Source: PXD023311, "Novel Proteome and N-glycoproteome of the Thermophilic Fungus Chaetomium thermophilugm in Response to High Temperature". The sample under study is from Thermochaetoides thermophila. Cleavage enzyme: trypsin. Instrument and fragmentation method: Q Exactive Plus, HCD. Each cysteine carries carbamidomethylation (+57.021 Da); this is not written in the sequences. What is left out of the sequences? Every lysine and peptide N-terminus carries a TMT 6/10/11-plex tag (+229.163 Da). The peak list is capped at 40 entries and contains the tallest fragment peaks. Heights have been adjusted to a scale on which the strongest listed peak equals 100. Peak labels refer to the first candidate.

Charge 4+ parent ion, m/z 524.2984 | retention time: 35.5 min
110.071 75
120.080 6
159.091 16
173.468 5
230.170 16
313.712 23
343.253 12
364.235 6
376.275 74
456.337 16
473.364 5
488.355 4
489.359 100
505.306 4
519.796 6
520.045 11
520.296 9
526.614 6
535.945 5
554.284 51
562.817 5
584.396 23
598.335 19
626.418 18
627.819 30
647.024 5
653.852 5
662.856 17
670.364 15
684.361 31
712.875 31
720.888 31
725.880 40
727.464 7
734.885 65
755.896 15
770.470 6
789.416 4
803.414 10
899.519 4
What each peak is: 110.071 (imm H) | 120.080 (imm F) | 159.091 (imm W) | 230.170 (tag ion) | 313.712 (y(3)++) | 343.253 (b(1)+) | 364.235 (y(4)++) | 376.275 (y(1)+) | 456.337 (b(2)+) | 489.359 (y(2)+) | 519.796 (prec-H2O++++) | 520.045 (prec-NH3++++) | 520.296 (prec-NH3++++ isotope) | 562.817 (y(7)++) | 584.396 (b(3)+) | 598.335 (y(8)++) | 626.418 (y(3)+) | 653.852 (y(9)-H2O++) | 662.856 (y(9)++) | 727.464 (y(4)+) | 755.896 (y(10)++) | 770.470 (b(4)+) | 803.414 (b(11)++) | 899.519 (b(5)+)
Candidates:
* ILQWEADFLTHLK with a sodium ion in place of a proton (+21.982 Da); the site is not settled, 0.90
Precursor neutral mass: 2093.164 Da